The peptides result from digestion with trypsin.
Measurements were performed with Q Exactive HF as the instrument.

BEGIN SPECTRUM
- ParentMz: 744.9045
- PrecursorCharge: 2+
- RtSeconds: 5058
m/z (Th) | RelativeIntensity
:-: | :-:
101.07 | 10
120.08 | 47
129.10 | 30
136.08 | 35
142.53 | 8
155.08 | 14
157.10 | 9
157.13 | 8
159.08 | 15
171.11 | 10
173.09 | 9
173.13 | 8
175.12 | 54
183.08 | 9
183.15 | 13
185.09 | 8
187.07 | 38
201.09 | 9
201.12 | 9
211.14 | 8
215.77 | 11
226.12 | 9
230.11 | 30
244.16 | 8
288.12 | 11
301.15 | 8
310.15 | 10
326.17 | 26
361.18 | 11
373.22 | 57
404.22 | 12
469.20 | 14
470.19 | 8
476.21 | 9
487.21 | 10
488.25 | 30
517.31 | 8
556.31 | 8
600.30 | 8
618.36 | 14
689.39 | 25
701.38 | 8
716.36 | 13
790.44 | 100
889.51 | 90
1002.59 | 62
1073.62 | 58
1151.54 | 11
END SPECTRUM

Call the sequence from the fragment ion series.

With a charge of 2+, the precursor at m/z 744.9045 amounts to 1487.794 Da as a neutral molecule.

y series | from C-terminus | start H2O + H+ (19.018):
y1 175.12: +156.10 = R
y? 404.22: +229.10 = perhaps Q + T (order unknown)
y? 517.31: +113.09 = L/I
y? 618.36: +101.05 = T
y? 689.39: +71.03 = A
y? 790.44: +101.05 = T
y? 889.51: +99.07 = V
y? 1002.59: +113.08 = L/I
y? 1073.62: +71.03 = A
Remainder from the last y ion to MH+: 415.18 = residues left unassigned

b ladder, read from the N-terminal end, beginning with a proton (1.007):
b? 187.07: +186.06 = perhaps W, or A + D, or E + G (order unknown)
b? 288.12: +101.05 = T
b? 487.21: +199.09 = perhaps A + Q (order unknown)
b? 600.30: +113.09 = L/I

From b 288.12, y 1073.62 and the neutral mass: 128.07 = Q

The steps fix {186.06}TQALVTATL{229.10}R, where a mass stands for residues that they leave open. Mass does not tell L from I, so L stands for either.

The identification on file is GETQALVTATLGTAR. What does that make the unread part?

186.06 = GE (calculated 186.064)
229.10 = GTA (calculated 229.106)
Total: 1487.794 Da calculated, 1487.794 Da from the precursor.

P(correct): 0.99
Fragment matches: 175.12 [y1], 404.22 [y4], 517.31 [y5], 618.36 [y6], 689.39 [y7], 790.44 [y8], 889.51 [y9], 1002.59 [y10], 1073.62 [y11], 187.07 [b2], 288.12 [b3], 487.21 [b5], 600.30 [b6], 469.20 [b5-H2O], 470.19 [b5-NH3], 159.08 [a2], 155.08 [int(TA-H2O)], 171.11 [int(LG)], 173.09 [int(TA)], 173.13 [int(VT-CO)], 201.12 [int(VT)], 230.11 [int(TQ)], 301.15 [int(TQA)], 101.07 [Q immonium]